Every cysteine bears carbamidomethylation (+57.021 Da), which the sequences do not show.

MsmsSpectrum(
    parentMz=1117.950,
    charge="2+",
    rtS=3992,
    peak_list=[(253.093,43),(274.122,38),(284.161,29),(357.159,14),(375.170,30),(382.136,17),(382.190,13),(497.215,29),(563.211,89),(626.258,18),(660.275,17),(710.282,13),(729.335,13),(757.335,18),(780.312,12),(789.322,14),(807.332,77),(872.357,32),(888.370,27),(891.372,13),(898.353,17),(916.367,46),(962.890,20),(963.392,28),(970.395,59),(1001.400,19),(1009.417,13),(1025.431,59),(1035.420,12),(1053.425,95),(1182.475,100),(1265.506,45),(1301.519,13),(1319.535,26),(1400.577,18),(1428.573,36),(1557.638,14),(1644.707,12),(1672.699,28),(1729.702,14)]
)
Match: LCTMGDTHHPDYPFHDEY
P(correct): 99%
Cleavages seen: 11 of 17
From protein: NADP-dependent oxidoreductase domain-containing protein (A0A8R2ALZ1)
Measured neutral mass: 2233.885 Da
Order taken from the database: L1-C2, G5-D6, T7-H8, P10-D11, H15-D16, E17-Y18
Assigned peaks: y9 = 1182.48, b9 = 1053.43, y4 = 563.21, y6 = 807.33, a9 = 1025.43, y7 = 970.40, b8 = 916.37, b11 = 1265.51, HD internal = 253.09, b2 = 274.12, b12 = 1428.57, b3 = 375.17, PFHD internal = 497.22, b16++ M+1 = 963.39, b14 = 1672.70, a8 = 888.37, y10 = 1319.54, b16++ = 962.89, PFHDE internal = 626.26, a12 = 1400.58, PDYPFH internal = 757.34, y10++ = 660.28, HDE internal = 382.14, b8-H2O = 898.35, y12 = 1557.64, y14 = 1729.70, y6-H2O = 789.32, b3-H2O = 357.16, y10-H2O = 1301.52, PFH internal = 382.19, y5 = 710.28, b9-H2O = 1035.42

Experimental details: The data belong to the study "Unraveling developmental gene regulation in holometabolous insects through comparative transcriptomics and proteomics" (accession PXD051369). organism=Bombyx mori. Recorded for this sample: material: whole animal; time: egg, freshly laid (white); stage: egg. Digested with trypsin. MS2 spectra: HCD, acquired on Orbitrap Exploris 480.